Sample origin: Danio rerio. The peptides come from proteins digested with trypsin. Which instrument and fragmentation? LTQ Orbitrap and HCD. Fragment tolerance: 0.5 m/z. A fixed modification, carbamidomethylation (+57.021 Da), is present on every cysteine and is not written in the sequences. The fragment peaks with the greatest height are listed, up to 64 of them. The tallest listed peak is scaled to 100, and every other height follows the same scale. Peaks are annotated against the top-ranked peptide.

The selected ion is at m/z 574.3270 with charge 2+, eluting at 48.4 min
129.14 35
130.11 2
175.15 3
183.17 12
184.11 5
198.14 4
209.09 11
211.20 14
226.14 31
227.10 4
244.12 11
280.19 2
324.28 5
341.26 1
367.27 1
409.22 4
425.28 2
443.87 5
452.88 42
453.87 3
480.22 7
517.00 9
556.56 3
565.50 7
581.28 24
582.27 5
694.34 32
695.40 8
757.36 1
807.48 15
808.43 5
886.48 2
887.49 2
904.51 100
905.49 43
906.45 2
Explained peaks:
175.15	y1 +R
409.22	y3 +YA
480.22	y4 +A
581.28	y5 +T
694.34	y6 +L
807.48	y7 +L
904.51	y8 +P
452.88	y8^2+
517.00	y9^2+ +K
244.12	b2 +DK
341.26	b3 +P
886.48	y8-18
443.87	y8-18^2+
226.14	b2-18
324.28	b3-17
565.50	p-18^2+
582.27	y5 isotope
695.40	y6 isotope
808.43	y7 isotope
905.49	y8 isotope
Best hit: DKPLLTAYAR
Confidence: confident, 99%
PTMs: none; Calculated mass: 1146.6397 Da; Explained intensity: 78%; Bond coverage: 8 of 9; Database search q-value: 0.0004; Source protein: Vitellogenin 3, phosvitinless isoform X1 (vtg3, A0AC58GPD5); Residues: 734-743; Order taken from the database: Y8-A9